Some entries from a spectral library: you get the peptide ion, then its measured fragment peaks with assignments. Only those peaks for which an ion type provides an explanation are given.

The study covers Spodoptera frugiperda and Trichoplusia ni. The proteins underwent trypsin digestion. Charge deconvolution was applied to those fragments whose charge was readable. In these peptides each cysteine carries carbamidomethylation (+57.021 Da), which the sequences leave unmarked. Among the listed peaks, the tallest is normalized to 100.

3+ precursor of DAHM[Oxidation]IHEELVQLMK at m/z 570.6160
110.072	100	immonium H
129.102	60	y1-H2O+
130.086	57	y1-NH3+
147.113	73	y1+
159.076	46	a2+
187.071	15	b2+
228.134	20	VQ internal
242.150	12	QL internal
278.153	36	y2+
324.130	24	b3+
341.217	18	LVQ internal
391.237	17	y3+
471.167	17	b4+
519.297	13	y4+
618.366	16	y5+
693.313	27	a6+
721.308	17	b6+
731.452	13	y6+
850.352	19	b7+
860.492	14	y7+
915.394	25	b8-CH4SO+
979.393	88	b8+
989.532	14	y8+
1028.477	33	b9-CH4SO+
1064.483	22	a9+
1092.478	97	b9+
1191.547	32	b10+
1319.605	12	b11+
1459.772	16	y12-CH4SO+
Confidence: secure